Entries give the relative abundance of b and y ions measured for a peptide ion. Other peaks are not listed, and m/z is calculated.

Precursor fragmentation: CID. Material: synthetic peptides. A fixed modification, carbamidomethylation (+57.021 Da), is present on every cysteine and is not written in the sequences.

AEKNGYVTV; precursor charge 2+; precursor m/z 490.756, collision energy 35
201.087 29 b2
219.134 57 y2
318.202 9 y3
329.182 3 b3
332.158 3 b6++
432.217 100 b8++
443.225 4 b4
455.237 15 y8++
500.246 5 b5
538.287 3 y5
652.330 11 y6
663.310 15 b6
762.378 88 b7
780.425 43 y7
863.426 19 b8
909.468 2 y8

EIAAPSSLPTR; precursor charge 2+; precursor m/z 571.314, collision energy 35
175.119 1 y1
243.134 3 b2
276.167 1 y2
287.171 1 y5++
314.171 5 b3
330.687 1 y6++
373.219 14 y3
379.214 24 y7++
385.208 12 b4
414.732 4 y8++
450.251 2 y9++
482.261 1 b5
486.303 3 y4
506.793 1 y10++
573.336 1 y5
656.325 1 b7
660.367 2 y6
757.420 100 y7
769.409 4 b8
828.457 7 y8
866.462 1 b9
899.495 14 y9
967.509 1 b10
1012.579 1 y10

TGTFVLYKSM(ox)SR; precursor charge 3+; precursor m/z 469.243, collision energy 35
159.076 7 b2
175.119 1 y1
205.097 1 y3++
260.124 5 b3
262.151 2 y2
312.660 2 y5++
394.192 15 y6++
407.193 5 b4
409.186 1 y3
450.734 38 y7++
455.755 1 b8++
496.218 5 y4
499.271 1 b9++
500.268 34 y8++
506.261 3 b5
572.789 3 b10++
573.802 62 y9++
616.305 1 b11++
619.345 2 b6
624.313 100 y5
624.326 100 y10++
652.837 26 y11++
782.408 1 b7
787.377 1 y6
900.461 1 y7
910.503 1 b8
997.535 1 b9

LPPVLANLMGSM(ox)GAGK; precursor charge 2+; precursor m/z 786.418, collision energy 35
275.171 1 y3
308.197 1 b3
332.193 4 y4
407.265 16 b4
434.207 1 y9++
479.228 3 y5
491.228 1 y10++
520.349 13 b5
526.747 4 y11++
566.260 15 y6
583.289 1 y12++
591.386 21 b6
623.282 39 y7
632.823 1 y13++
681.349 35 y14++
705.429 9 b7
729.876 100 y15++
754.322 69 y8
818.513 13 b8
867.406 12 y9
949.554 22 b9
981.449 52 y10
1006.575 5 b10
1052.486 49 y11
1093.607 4 b11
1165.570 20 y12
1240.643 4 b12
1264.639 4 y13
1297.664 7 b13
1361.692 52 y14
1368.701 10 b14
1425.723 8 b15
1458.744 1 y15

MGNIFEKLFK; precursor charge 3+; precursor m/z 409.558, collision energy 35
147.113 1 y1
189.069 1 b2
268.184 1 y4++
294.181 1 y2
303.112 1 b3
332.705 1 y5++
416.196 1 b4
462.781 1 y7++
467.247 1 b8++
519.803 4 y8++
535.360 1 y4
540.781 1 b9++
548.313 100 y9++
563.265 1 b5
664.403 1 y5
692.307 1 b6
811.471 1 y6
820.402 1 b7
924.555 1 y7
933.486 1 b8

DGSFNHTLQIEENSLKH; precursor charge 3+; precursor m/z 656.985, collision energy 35
199.132 1 y3++
260.088 4 b3
284.172 7 y2
299.669 8 y5++
364.190 8 y6++
380.156 3 b7++
397.256 8 y3
407.156 4 b4
428.712 21 y7++
436.698 12 b8++
484.288 17 y4
485.254 29 y8++
500.728 45 b9++
521.199 7 b5
549.283 13 y9++
557.270 27 b10++
598.331 46 y5
605.825 13 y10++
621.791 35 b11++
658.258 1 b6
686.312 12 b12++
724.878 49 y12++
727.373 71 y6
743.334 10 b13++
759.306 13 b7
781.900 59 y13++
786.850 24 b14++
843.392 16 b15++
855.434 44 y14++
856.416 100 y7
872.390 38 b8
898.950 35 y15++
907.439 18 b16++
927.461 9 y16++
969.500 50 y8
1000.448 77 b9
1097.559 7 y9
1113.532 23 b10
1210.643 2 y10
1242.575 8 b11
1311.690 1 y11
1371.618 5 b12
1485.661 1 b13
1572.693 2 b14
1685.777 5 b15

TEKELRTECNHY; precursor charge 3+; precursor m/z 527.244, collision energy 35
160.074 1 y2++
180.100 1 b3++
182.081 8 y1
217.095 2 y3++
231.098 16 b2
297.110 1 y4++
301.163 1 b5++
319.140 4 y2
359.193 4 b3
379.214 5 b6++
412.156 1 y6++
433.183 4 y3
488.235 32 b4
490.206 3 y7++
546.748 42 y8++
574.274 1 b9++
593.214 4 y4
601.319 2 b5
611.269 60 y9++
631.296 10 b10++
675.317 100 y10++
699.825 33 b11++
722.256 2 y5
739.838 6 y11++
757.420 2 b6
823.304 3 y6
858.468 1 b7
979.405 1 y7
987.511 1 b8
1092.489 1 y8
1221.532 1 y9
1261.584 1 b10

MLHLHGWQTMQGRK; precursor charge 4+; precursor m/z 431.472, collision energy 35
147.113 6 y1
152.111 1 y2++
163.436 1 y4+++
207.116 1 y5+++
211.449 1 b5+++
230.457 1 b6+++
245.132 13 b2
248.141 1 b4++
283.485 1 y7+++
292.483 1 b7+++
303.214 3 y2
310.171 4 y5++
316.671 7 b5++
335.169 2 b8+++
345.181 3 b6++
345.512 3 y8+++
360.235 11 y3
364.519 4 y9+++
368.852 4 b9+++
382.191 5 b3
410.205 41 y10+++
412.532 13 b10+++
424.724 4 y7++
438.221 2 b7++
447.900 12 y11+++
474.225 7 b12+++
488.294 22 y4
493.586 100 y12+++
502.250 12 b8++
517.764 7 y8++
526.259 4 b13+++
531.281 83 y13+++
546.274 30 y9++
552.774 20 b9++
614.804 9 y10++
618.294 6 b10++
619.334 6 y5
632.334 3 b5
671.346 9 y11++
682.324 1 b11++
689.355 1 b6
710.834 1 b12++
720.382 2 y6
739.875 1 y12++
796.417 1 y13++
848.441 1 y7
875.435 1 b7
1003.493 1 b8
1034.520 1 y8
1091.542 1 y9
1104.541 1 b9

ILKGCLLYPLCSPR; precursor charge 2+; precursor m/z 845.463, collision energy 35
272.172 2 y2
355.270 1 b3
359.204 4 y3
412.292 3 b4
446.721 1 y7++
481.281 1 b8++
503.263 1 y8++
519.234 5 y4
572.323 16 b5
586.349 3 b10++
632.318 3 y5
666.364 1 b11++
668.331 2 y11++
685.407 14 b6
709.880 4 b12++
729.371 100 y6
732.379 60 y12++
758.407 5 b13++
788.921 12 y13++
798.491 33 b7
892.435 64 y7
961.554 52 b8
1005.519 29 y8
1058.607 2 b9
1118.603 14 y9
1171.691 5 b10
1278.633 8 y10
1331.721 4 b11
1335.655 35 y11
1418.753 3 b12
1463.750 3 y12
1515.806 2 b13
1576.834 1 y13

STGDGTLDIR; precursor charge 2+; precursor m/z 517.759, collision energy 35
175.119 7 y1
189.087 23 b2
246.108 2 b3
288.203 74 y2
309.184 2 y5++
361.135 18 b4
395.209 1 y7++
403.230 18 y3
418.157 5 b5
423.719 12 y8++
474.243 11 y9++
617.362 11 y5
632.289 4 b7
674.383 37 y6
747.316 35 b8
789.410 15 y7
846.432 100 y8
860.400 5 b9
947.479 1 y9

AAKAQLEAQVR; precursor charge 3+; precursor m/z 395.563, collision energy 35
136.092 1 b3++
143.081 8 b2
175.119 8 y1
201.627 3 y3++
235.640 4 b5++
237.145 13 y4++
271.176 4 b3
274.187 12 y2
292.182 28 b6++
301.666 5 y5++
356.703 64 b7++
358.208 14 y6++
402.246 20 y3
422.238 1 y7++
456.251 9 b9++
457.756 4 y8++
470.272 25 b5
473.283 100 y4
505.785 3 b10++
521.804 36 y9++
557.322 19 y10++
583.356 19 b6
602.326 27 y5
712.399 8 b7
715.410 3 y6
783.436 2 b8
843.468 1 y7
911.495 1 b9

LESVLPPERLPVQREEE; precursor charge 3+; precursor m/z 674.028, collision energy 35
243.134 3 b2
277.103 1 y2
281.627 1 y4++
330.166 1 b3
395.190 2 y6++
406.146 1 y3
429.234 2 b4
443.717 1 y7++
500.259 1 y8++
511.287 1 b9++
542.318 8 b5
562.247 1 y4
567.830 1 b10++
578.309 1 y9++
616.356 1 b11++
639.371 1 b6
642.831 1 y10++
690.305 1 y5
691.357 2 y11++
736.424 1 b7
739.884 100 y12++
789.374 1 y6
796.426 24 y13++
807.970 1 b14++
845.960 5 y14++
865.467 1 b8
872.491 1 b15++
886.427 1 y7
889.476 50 y15++
937.013 1 b16++
953.997 2 y16++
999.511 1 y8
1021.568 1 b9
1134.652 1 b10
1155.612 1 y9